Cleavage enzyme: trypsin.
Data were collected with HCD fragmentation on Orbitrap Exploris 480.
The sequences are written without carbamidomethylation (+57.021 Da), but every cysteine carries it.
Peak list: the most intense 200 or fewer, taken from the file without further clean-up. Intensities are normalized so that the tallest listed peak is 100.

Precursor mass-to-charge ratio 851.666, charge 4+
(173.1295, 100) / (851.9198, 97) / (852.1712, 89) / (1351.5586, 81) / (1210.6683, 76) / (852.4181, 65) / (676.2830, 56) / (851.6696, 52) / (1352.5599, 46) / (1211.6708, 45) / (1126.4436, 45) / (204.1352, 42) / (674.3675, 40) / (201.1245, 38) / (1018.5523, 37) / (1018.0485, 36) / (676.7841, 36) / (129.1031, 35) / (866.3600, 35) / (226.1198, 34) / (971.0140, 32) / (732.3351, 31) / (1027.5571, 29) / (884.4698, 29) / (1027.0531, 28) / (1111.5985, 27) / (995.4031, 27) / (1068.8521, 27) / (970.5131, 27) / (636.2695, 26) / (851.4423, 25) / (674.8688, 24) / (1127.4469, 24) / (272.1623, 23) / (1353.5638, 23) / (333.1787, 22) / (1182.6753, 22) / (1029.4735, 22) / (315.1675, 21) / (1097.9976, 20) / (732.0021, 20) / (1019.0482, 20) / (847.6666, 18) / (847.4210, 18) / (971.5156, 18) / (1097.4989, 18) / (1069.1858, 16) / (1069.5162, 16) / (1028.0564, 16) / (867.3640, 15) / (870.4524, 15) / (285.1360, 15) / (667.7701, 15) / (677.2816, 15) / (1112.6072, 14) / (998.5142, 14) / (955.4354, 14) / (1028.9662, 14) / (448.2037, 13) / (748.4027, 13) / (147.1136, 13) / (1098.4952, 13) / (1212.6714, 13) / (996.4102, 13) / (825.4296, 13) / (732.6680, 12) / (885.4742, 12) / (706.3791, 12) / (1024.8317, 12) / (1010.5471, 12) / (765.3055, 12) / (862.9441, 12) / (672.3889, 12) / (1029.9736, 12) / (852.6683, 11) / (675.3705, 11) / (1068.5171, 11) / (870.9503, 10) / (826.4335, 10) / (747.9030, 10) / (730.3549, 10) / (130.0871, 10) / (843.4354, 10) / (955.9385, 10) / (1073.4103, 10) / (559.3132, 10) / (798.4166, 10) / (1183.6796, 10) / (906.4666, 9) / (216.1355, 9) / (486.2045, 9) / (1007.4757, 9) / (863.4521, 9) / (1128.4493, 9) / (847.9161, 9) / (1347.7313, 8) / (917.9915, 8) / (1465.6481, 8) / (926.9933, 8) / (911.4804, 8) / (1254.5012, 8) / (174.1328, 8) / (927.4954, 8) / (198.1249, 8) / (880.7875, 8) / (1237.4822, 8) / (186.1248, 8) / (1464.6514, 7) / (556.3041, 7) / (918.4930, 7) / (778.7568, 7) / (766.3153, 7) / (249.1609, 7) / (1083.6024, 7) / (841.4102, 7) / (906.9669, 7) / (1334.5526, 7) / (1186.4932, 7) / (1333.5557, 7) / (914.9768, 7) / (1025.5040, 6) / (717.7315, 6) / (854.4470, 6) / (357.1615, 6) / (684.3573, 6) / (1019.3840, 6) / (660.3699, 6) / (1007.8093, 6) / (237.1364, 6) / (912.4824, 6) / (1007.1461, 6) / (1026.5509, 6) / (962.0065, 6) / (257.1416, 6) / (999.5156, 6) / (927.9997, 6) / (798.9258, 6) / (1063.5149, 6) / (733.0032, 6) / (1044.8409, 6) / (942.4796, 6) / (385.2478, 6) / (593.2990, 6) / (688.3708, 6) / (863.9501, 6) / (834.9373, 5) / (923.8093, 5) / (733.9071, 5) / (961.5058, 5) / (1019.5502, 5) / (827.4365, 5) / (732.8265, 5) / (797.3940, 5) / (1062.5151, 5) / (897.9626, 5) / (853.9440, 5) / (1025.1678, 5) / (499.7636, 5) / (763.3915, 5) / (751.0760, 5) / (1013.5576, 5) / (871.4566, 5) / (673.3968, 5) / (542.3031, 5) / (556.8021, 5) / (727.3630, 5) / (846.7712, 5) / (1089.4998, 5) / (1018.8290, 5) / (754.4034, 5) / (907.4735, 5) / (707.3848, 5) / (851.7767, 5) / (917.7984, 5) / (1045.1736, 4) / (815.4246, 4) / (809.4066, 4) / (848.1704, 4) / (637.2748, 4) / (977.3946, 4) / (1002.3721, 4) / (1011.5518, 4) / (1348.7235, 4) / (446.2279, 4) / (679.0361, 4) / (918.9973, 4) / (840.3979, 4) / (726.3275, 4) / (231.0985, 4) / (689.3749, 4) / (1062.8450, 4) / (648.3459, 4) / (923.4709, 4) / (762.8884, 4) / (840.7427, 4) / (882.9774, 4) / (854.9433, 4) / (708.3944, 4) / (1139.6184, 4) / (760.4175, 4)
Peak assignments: 147.1136 -> y1, 204.1352 -> y2, 333.1787 -> y3, 448.2037 -> y4, 636.2695 -> y6, 765.3055 -> y7, 866.3600 -> y8, 995.4031 -> y9, 1126.4436 -> y10, 1254.5012 -> y11, 1351.5586 -> y12, 676.2830 -> y12^2, 1464.6514 -> y13, 732.8265 -> y13^2, 955.4354 -> y17^2, 1028.9662 -> y18^2, 1097.4989 -> y19^2, 732.0021 -> y19^3, 840.7427 -> y22^3, 1007.1461 -> y26^3, 1044.8409 -> y27^3, 1068.5171 -> y28^3, 201.1245 -> b2, 272.1623 -> b3, 385.2478 -> b4, 672.3889 -> b6, 884.4698 -> b8, 998.5142 -> b9, 499.7636 -> b9^2, 1111.5985 -> b10, 556.3041 -> b10^2, 1210.6683 -> b11, 1347.7313 -> b12, 674.3675 -> b12^2, 747.9030 -> b13^2, 862.9441 -> b15^2, 906.4666 -> b16^2, 970.5131 -> b17^2, 1027.0531 -> b18^2, 1139.6184 -> b20^2, 846.7712 -> b22^3, 923.4709 -> b24^3, 942.4796 -> b25^3, 129.1031 -> y1-H2O, 130.0871 -> y1-NH3, 186.1248 -> y2-H2O, 315.1675 -> y3-H2O, 977.3946 -> y9-H2O, 1237.4822 -> y11-NH3, 1333.5557 -> y12-H2O, 667.7701 -> y12-NH3^2, 853.9440 -> b15-H2O^2, 961.5058 -> b17-H2O^2, 1018.0485 -> b18-H2O^2, 173.1295 -> a2, 1083.6024 -> a10, 1182.6753 -> a11, 851.6696 -> precursor^4, 198.1249 -> internal PQ-CO, 216.1355 -> internal SK, 226.1198 -> internal PQ, 231.0985 -> internal TE, 237.1364 -> internal VH, 257.1416 -> internal HF-CO, 285.1360 -> internal HF, 357.1615 -> internal PQM, 446.2279 -> internal TESK, 486.2045 -> internal PQME, 174.1328 -> a2 isotope, 556.8021 -> b10^2 isotope, 637.2748 -> y6 isotope, 673.3968 -> b6 isotope, 674.8688 -> b12^2 isotope, 675.3705 -> b12^2 2nd isotope, 676.7841 -> y12^2 isotope, 677.2816 -> y12^2 2nd isotope, 732.3351 -> y19^3 isotope, 732.6680 -> y19^3 2nd isotope, 733.0032 -> y19^3 3rd isotope, 748.4027 -> b13^2 isotope, 766.3153 -> y7 isotope, 851.9198 -> precursor^4 isotope, 852.1712 -> precursor^4 2nd isotope, 852.4181 -> precursor^4 3rd isotope, 854.4470 -> b15-H2O^2 isotope, 854.9433 -> b15-H2O^2 2nd isotope, 863.4521 -> b15^2 isotope, 863.9501 -> b15^2 2nd isotope, 867.3640 -> y8 isotope, 885.4742 -> b8 isotope, 906.9669 -> b16^2 isotope, 907.4735 -> b16^2 2nd isotope, 923.8093 -> b24^3 isotope, 955.9385 -> y17^2 isotope, 962.0065 -> b17-H2O^2 isotope, 971.0140 -> b17^2 isotope, 971.5156 -> b17^2 2nd isotope, 996.4102 -> y9 isotope, 999.5156 -> b9 isotope, 1007.4757 -> y26^3 isotope, 1007.8093 -> y26^3 2nd isotope, 1018.5523 -> b18-H2O^2 isotope, 1019.0482 -> b18-H2O^2 2nd isotope, 1019.5502 -> b18-H2O^2 3rd isotope, 1027.5571 -> b18^2 isotope, 1028.0564 -> b18^2 2nd isotope, 1029.4735 -> y18^2 isotope, 1029.9736 -> y18^2 2nd isotope, 1045.1736 -> y27^3 isotope, 1068.8521 -> y28^3 isotope, 1069.1858 -> y28^3 2nd isotope, 1069.5162 -> y28^3 3rd isotope, 1097.9976 -> y19^2 isotope, 1098.4952 -> y19^2 2nd isotope, 1112.6072 -> b10 isotope, 1127.4469 -> y10 isotope, 1128.4493 -> y10 2nd isotope, 1183.6796 -> a11 isotope, 1211.6708 -> b11 isotope, 1212.6714 -> b11 2nd isotope, 1334.5526 -> y12-H2O isotope, 1348.7235 -> b12 isotope, 1352.5599 -> y12 isotope, 1353.5638 -> y12 2nd isotope, 1465.6481 -> y13 isotope
Matches:
#1 SIAIMRPN(deam)NLVHFTESKLPQMETEGMDEGK	90%
Explained intensity: 82%
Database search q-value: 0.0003
Neutral mass: 3402.635 Da
Order not shown by the fragments: S1-I2, M5-R6, P7-N8, T14-E15